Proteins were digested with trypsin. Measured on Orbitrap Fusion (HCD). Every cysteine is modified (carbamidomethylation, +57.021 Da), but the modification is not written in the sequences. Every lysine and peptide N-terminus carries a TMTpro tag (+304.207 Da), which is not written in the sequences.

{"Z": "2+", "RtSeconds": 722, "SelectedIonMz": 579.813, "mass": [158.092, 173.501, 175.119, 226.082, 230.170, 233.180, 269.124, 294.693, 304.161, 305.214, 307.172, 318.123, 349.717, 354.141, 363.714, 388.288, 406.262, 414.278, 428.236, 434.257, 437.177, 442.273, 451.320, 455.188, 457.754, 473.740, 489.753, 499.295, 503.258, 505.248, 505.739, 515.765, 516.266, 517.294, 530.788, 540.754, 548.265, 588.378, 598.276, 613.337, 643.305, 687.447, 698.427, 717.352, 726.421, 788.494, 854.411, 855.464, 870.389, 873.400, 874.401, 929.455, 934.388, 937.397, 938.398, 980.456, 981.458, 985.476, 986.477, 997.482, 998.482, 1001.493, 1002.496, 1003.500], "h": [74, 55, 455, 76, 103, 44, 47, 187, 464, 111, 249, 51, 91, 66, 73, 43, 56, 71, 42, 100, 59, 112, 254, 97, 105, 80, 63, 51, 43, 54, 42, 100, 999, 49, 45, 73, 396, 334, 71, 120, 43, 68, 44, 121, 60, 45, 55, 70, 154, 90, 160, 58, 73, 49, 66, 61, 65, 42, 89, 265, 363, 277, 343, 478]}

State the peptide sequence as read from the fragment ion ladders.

Neutral precursor mass: 1157.611 Da, from m/z 579.813 at charge 2+.

y ions, from the C-terminus, starting at water plus a proton (19.018):
y1 175.119: +156.101 = R
y2 304.161: +129.042 = E
y 717.352: +413.191 = an unread stretch
From the final y ion to the whole peptide (MH+): 441.27 = H with the terminal +304.21

Starting from a proton (1.007), the b series reads from the N-terminus:
b1 442.273: +441.266 = H with the terminal +304.21
b2 499.295: +57.022 = G
b3 613.337: +114.042 = N
b4 726.421: +113.084 = L/I
b5 855.464: +129.043 = E
From the end of the b ladder to the whole peptide (MH+, less water): 285.14 = possibly E + R, or V + W

Spectrum assigned to HGNIEER (calc. 1157.611 Da). Telling L from I takes more than these masses.

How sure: firm
Fragment assignments: 304.161 -> y2 | 175.119 -> y1 | 717.352 -> y6 | 613.337 -> b3 | 442.273 -> b1 | 305.214 -> whole tag | 158.092 -> y1-NH3 | 363.714 -> b4 2+ | 414.278 -> a1 | 855.464 -> b5 | 726.421 -> b4 | 499.295 -> b2 | 698.427 -> a4 | 643.305 -> y5-NH3 | 428.236 -> b5 2+